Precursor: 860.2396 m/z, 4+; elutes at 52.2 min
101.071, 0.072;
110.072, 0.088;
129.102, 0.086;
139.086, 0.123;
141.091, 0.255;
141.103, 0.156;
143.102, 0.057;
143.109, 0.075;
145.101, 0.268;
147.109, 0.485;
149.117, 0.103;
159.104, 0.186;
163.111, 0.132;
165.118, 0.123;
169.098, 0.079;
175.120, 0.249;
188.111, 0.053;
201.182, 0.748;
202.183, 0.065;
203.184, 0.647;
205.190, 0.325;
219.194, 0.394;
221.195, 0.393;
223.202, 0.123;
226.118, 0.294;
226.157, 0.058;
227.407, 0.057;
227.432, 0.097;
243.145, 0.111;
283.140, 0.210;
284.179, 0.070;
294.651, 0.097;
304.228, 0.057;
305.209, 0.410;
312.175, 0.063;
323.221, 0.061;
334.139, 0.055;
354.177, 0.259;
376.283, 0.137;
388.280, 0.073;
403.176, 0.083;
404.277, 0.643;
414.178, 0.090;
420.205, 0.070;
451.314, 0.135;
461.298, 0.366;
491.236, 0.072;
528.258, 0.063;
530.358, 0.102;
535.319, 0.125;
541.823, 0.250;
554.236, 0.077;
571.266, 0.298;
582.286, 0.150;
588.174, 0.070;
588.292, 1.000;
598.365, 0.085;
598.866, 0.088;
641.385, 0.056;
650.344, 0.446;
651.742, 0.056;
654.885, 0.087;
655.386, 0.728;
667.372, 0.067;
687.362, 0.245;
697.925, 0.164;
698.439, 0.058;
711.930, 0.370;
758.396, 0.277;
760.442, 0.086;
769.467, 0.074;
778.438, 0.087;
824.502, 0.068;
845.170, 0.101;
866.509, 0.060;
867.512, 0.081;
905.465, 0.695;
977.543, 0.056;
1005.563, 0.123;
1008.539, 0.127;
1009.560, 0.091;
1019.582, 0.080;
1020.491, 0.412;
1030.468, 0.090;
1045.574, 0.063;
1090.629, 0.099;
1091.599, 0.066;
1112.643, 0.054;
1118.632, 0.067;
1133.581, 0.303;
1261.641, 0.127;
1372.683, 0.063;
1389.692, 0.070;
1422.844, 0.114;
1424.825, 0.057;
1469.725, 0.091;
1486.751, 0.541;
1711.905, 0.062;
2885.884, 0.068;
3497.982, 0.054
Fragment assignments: 175.120 = y1+ +R, 420.205 = y3+ +NM, 491.236 = y4+ +A, 588.292 = y5+ +P, 294.651 = y5++, 687.362 = y6+ +V, 758.396 = y7+ +A, 905.465 = y8+ +F, 1020.491 = y9+ +D, 1133.581 = y10+ +I, 1261.641 = y11+ +Q, 1389.692 = y12+ +Q, 1486.751 = y13+ +P, 1008.539 = y15++ +PK[iTRAQ8plex], 404.277 = b1+ +[iTRAQ8plex]-V, 535.319 = b2+ +M, 650.344 = b3+ +D, 541.823 = b4++ +K[iTRAQ8plex], 598.365 = b5++ +L, 655.386 = b6++ +N, 1422.844 = b7+ +L, 711.930 = b7++, 845.170 = b14+++, 403.176 = y3-NH3+, 571.266 = y5-NH3+, 1372.683 = y12-NH3+, 1469.725 = y13-NH3+, 376.283 = a1+, 141.103 = int. PA-CO, 169.098 = int. PA, 226.118 = int. PQ, 283.140 = int. PAN, 334.139 = int. DFA, 354.177 = int. PQQ, 414.178 = int. PANM, 530.358 = int. PK[iTRAQ8plex], 582.286 = int. PQQID, 101.071 = imm Q, 598.866 = b5++ 13C
Peptide: [iTRAQ8plex]-VMDK[iTRAQ8plex]LNLPK[iTRAQ8plex]PQQIDFAVPANMR (confidence 99%)
PTMs: an iTRAQ 8-plex tag on the N-terminus, an iTRAQ 8-plex tag on K4 and an iTRAQ 8-plex tag on K9
Chemical formula: C133[13C]21H257N40[15N]3O40S2
Monoisotopic mass: 3436.9455 Da
Error: -4.7 ppm
Share of listed intensity explained: 53%
Backbone bonds with an ion: 19 of 21
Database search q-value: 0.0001
From protein: Persulfide dioxygenase ETHE1, mitochondrial (ETHE1, A0A452EI23)
Protein positions: 225-246
Precursor neutral mass: 3436.929 Da
Stretches of unproven order: P8-K9, N20-M21

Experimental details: Biological source: Capra hircus. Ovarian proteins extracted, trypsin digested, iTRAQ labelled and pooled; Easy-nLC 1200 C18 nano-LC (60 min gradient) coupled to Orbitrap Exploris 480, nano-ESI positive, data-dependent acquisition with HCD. Cleavage enzyme: trypsin.